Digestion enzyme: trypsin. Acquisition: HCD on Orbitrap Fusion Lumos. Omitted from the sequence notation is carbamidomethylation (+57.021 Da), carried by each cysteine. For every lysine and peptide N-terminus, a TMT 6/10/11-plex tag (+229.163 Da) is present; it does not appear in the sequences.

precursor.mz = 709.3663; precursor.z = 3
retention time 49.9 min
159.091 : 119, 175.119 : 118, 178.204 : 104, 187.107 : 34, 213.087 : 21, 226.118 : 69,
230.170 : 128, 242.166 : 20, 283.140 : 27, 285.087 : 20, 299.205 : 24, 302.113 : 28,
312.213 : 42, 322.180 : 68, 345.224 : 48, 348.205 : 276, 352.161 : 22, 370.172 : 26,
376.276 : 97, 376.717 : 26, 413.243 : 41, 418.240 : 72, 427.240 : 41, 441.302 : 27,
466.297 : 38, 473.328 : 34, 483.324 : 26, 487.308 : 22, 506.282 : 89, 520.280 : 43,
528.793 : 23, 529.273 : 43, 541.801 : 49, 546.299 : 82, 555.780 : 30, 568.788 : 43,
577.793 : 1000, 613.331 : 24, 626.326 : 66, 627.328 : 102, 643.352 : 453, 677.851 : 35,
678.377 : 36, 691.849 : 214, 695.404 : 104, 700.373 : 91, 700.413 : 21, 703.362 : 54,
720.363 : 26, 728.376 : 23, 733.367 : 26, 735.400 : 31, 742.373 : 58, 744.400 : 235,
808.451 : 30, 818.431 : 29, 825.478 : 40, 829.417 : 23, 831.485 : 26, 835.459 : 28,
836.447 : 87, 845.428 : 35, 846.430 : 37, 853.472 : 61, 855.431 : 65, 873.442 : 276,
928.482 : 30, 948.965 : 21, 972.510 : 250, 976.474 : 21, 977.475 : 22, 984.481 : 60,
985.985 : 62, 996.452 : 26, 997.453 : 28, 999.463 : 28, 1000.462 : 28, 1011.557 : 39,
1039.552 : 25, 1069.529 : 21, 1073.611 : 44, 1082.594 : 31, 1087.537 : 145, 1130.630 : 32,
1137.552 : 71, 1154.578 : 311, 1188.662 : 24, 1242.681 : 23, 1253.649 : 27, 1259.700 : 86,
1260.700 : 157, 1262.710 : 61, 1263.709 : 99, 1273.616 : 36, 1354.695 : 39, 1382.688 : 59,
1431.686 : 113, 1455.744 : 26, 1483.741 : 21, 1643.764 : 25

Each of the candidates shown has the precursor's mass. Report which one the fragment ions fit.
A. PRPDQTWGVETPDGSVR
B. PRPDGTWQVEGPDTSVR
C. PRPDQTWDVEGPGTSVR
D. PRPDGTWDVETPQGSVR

Answer: D
Matching the b and y ions to the spectrum gives 9 for A, 15 for B, 8 for C and 29 for D.

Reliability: secure
Ions assigned: immonium W at 159.091; y1 at 175.119; internal SV at 187.107; internal PD at 213.087; internal PQ at 226.118; cleaved tag at 230.170; b2 2+ at 242.166; internal PQG at 283.140; internal WD at 302.113; y6 2+ at 322.180; b4 2+ at 348.205; internal PQGS at 370.172; b5 2+ at 376.717; y4 at 418.240; b6 2+ at 427.240; b2-NH3 at 466.297; b2 at 483.324; b7 2+ at 520.280; y5-NH3 at 529.273; y5 at 546.299; b8-H2O 2+ at 568.788; b8 2+ at 577.793; y6-NH3 at 626.326; b9 2+ at 627.328; y6 at 643.352; b4-NH3 at 678.377; b10 2+ at 691.849; b4 at 695.404; parent-H2O 3+ at 703.362; b11-H2O 2+ at 733.367; b5-NH3 at 735.400; b11 2+ at 742.373; y7 at 744.400; a6 at 825.478; b6-H2O at 835.459; b6-NH3 at 836.447; b6 at 853.472; y8-H2O at 855.431; y8 at 873.442; y9 at 972.510; a7 at 1011.557; b7 at 1039.552; y10-H2O at 1069.529; y10 at 1087.537; b8-NH3 at 1137.552; b8 at 1154.578; b9 at 1253.649; y11 at 1273.616; a10 at 1354.695; b10 at 1382.688; y13 at 1431.686; a11 at 1455.744; b11 at 1483.741; y15 at 1643.764